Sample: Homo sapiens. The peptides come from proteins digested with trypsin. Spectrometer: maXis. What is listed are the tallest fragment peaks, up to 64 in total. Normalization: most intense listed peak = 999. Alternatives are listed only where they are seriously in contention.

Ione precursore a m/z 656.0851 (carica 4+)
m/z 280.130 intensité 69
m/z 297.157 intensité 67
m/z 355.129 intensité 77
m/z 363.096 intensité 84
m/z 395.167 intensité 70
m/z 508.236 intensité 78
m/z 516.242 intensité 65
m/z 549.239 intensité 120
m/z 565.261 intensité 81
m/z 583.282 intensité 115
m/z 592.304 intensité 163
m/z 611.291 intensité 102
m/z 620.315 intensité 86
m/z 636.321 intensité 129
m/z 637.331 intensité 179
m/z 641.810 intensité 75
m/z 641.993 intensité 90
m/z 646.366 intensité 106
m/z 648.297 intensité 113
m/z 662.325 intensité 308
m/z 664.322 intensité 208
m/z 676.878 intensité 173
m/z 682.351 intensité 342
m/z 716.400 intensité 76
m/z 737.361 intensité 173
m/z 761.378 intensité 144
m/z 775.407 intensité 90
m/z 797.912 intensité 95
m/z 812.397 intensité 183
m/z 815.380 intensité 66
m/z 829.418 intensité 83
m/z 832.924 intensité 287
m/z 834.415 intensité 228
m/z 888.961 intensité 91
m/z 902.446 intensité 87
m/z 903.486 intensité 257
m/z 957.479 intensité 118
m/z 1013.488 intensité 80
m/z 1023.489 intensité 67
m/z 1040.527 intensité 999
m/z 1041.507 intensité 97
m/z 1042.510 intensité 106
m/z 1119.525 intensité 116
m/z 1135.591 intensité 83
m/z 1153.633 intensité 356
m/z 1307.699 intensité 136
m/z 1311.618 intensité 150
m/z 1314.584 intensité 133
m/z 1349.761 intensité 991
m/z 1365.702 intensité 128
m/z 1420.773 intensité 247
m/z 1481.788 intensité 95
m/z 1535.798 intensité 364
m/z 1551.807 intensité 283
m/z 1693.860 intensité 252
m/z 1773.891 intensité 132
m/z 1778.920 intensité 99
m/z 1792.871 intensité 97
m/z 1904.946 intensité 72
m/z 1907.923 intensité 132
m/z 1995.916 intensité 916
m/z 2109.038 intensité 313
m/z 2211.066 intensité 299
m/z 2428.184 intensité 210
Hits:
1. [Carbamidomethyl]-QKPDGVFQEDAPVIHQEMIGGLR | 0.45
2. QK[Carbamidomethyl]PDGVFQEDAPVIHQEMIGGLR | 0.25
3. none of these | 0.30
Positional isomers that this scan does not fully resolve.
Observed mass: 2620.311 Da
Peaks accounted for, assuming the first:
* 297.157 = b2-NH3
* 395.167 = internal-HQE
* 516.242 = internal-PDGVF
* 583.282 = b5
* 646.366 = y6
* 682.351 = b6
* 775.407 = y7
* 812.397 = b7-NH3
* 829.418 = b7
* 832.924 = y15++
* 957.479 = b8
* 1023.489 = y9-NH3
* 1040.527 = y9
* 1135.591 = y10-H2O
* 1420.773 = y13
* 1535.798 = y14
* 2211.066 = y20